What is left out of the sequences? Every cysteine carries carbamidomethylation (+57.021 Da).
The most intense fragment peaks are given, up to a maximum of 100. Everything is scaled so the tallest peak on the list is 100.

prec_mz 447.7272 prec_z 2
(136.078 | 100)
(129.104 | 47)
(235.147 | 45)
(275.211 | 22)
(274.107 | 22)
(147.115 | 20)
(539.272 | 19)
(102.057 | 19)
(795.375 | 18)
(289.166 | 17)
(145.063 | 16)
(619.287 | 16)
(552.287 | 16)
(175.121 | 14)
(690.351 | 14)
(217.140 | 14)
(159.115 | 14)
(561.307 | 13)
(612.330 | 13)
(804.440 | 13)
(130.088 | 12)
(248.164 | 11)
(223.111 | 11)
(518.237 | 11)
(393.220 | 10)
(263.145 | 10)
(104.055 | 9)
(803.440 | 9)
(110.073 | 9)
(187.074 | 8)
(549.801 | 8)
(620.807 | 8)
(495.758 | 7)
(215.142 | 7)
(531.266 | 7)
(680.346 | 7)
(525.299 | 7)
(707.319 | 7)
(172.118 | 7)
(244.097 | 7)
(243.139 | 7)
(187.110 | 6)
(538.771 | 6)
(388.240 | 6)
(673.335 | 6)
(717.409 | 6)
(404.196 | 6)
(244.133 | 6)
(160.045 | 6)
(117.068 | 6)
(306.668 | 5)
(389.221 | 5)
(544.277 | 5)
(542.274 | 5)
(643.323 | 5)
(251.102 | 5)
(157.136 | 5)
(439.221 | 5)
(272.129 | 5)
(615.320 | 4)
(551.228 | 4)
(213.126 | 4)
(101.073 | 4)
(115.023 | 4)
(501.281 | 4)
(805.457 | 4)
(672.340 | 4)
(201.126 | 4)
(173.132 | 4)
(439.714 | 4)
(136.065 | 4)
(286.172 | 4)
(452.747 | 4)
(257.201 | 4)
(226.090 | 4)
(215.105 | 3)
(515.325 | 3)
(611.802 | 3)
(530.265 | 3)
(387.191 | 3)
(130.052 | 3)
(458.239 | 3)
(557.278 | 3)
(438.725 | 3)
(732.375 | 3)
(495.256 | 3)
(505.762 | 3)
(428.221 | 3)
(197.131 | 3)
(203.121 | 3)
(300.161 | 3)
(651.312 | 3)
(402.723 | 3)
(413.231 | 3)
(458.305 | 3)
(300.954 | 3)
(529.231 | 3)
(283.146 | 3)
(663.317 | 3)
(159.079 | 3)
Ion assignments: 136.078 is Imm-Y, 795.375 is y6, 552.287 is y4, 175.121 is y1, 680.346 is y5, 187.110 is a2, 389.221 is y3, 101.073 is Imm-Q, 215.105 is b2, 438.725 is p-H2O++, 663.317 is y5-NH3
Top hit: VN(deam)QYVDR
How sure: 80%

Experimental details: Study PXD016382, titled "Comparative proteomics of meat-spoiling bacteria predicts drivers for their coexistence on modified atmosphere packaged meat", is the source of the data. Experimental condition: material: bacterial cells; medium: meat simulation medium; time: exponential growth phase. The proteins underwent trypsin digestion. Fragment spectra were generated by HCD and measured on Q Exactive HF-X.